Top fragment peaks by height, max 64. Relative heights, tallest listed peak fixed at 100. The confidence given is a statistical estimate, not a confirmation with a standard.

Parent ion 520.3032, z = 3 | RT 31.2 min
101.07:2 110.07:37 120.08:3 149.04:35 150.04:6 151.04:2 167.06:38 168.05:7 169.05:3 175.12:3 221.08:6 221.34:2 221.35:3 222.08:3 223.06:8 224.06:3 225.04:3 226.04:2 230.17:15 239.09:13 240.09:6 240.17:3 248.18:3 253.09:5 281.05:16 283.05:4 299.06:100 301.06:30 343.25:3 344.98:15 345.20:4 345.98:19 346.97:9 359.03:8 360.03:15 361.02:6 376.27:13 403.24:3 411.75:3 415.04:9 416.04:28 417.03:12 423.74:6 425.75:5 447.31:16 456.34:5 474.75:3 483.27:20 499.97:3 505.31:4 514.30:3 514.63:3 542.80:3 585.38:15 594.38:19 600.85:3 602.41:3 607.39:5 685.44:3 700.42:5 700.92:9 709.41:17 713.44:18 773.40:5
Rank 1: (tmt)-LLEQHDFAK(tmt)
P(correct): 99%
Mods: a TMT 6/10/11-plex tag on the N-terminus and a TMT 6/10/11-plex tag on K9; Chemical formula: C66[13C]8H117N15[15N]2O19; Calculated monoisotopic mass: 1557.8921 Da; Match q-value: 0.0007; Measured neutral mass: 1557.888 Da; Order not shown by the fragments: none
Fragment annotation: 376.27 [y(1)], 447.31 [y(2)], 594.38 [y(3)], 709.41 [y(4)], 423.74 [y(5)^2+], 343.25 [b(1)], 456.34 [b(2)], 585.38 [b(3)], 713.44 [b(4)], 425.75 [b(5)^2+], 483.27 [b(6)^2+], 474.75 [b(6)-17^2+], 685.44 [a(4)], 514.30 [precursor-18^3+], 514.63 [precursor-17^3+], 101.07 [imm(Q)], 110.07 [imm(H)], 120.08 [imm(F)], 230.17 [intact tag]

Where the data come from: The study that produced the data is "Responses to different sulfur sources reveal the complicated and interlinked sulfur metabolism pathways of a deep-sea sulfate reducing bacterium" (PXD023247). This sample is of Oceanidesulfovibrio marinus origin. Sample details: run type: fraction series; strain: CS1; material: cells. The digest was prepared with trypsin. How were the spectra acquired? On Q Exactive Plus, using HCD.